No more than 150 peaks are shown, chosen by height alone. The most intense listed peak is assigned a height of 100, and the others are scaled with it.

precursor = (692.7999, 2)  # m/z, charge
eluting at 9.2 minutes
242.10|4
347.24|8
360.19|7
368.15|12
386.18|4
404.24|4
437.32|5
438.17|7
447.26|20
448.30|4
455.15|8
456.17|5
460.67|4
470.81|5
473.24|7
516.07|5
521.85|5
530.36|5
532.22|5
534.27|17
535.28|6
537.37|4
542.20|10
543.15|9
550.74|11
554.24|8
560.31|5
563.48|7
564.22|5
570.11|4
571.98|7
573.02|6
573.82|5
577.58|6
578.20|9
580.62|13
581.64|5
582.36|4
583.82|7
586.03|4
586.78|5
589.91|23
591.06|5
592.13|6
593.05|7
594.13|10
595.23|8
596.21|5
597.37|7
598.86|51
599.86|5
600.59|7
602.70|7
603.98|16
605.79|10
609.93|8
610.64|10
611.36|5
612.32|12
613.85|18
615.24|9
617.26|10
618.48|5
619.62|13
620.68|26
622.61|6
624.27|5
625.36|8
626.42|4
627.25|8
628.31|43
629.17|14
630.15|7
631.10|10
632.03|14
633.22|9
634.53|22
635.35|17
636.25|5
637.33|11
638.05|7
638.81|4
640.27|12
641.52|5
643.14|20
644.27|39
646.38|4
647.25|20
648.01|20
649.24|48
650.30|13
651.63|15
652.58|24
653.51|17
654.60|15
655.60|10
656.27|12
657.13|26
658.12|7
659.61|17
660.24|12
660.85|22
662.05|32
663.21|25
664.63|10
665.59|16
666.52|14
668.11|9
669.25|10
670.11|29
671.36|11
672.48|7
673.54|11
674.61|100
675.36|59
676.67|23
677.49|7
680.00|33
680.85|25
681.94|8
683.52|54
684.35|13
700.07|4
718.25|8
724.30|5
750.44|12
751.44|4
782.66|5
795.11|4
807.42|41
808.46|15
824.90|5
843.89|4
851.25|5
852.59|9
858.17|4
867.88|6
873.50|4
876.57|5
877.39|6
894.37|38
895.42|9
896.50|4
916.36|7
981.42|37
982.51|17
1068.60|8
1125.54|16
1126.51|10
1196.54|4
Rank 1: TSAGSSSGTN[Deamidated]SSGQR 98%
Modifications: deamidation on N10
Monoisotopic mass: 1383.5862 Da
Mass error: -0.7 ppm
Matched intensity: 25%
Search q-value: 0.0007
From protein: AF4/FMR2 family member 4 (AFF4, Q9UHB7)
Order not fixed by the main ion series: T1-S2, G4-S5, G13-R15
Interpreted peaks: 242.10 b3-18; 360.19 y3; 386.18 b5-18; 447.26 y4; 448.30 y4 13C; 473.24 b6-18; 534.27 y5; 535.28 y5 13C; 560.31 b7-18; 578.20 b7; 598.86 y13^2; 617.26 b8-18; 649.24 y6; 650.30 y6 13C; 683.52 parent-18^2; 718.25 b9-18; 750.44 y7; 751.44 y7 13C; 807.42 y8; 808.46 y8 13C; 851.25 b10; 877.39 y9-17; 894.37 y9; 895.42 y9 13C; 981.42 y10; 982.51 y10 13C; 1125.54 y12; 1126.51 y12 13C; 1196.54 y13

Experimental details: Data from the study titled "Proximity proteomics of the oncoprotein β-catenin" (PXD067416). Source species: Homo sapiens. Sample details: strain: HEK293T; material: cells, streptavidin pull-down of biotinylated proteins; genotype: BioID-CTNNB1 fusion, transient; treatment: biotin; dose: 50 µM biotin; time: 18 h biotin labelling; medium: DMEM with 10% fetal bovine serum. Proteolytic enzyme: trypsin. Tandem mass spectra were obtained on LTQ Orbitrap Velos by means of CID fragmentation. MS2 resolution: low (0.5 m/z tolerance).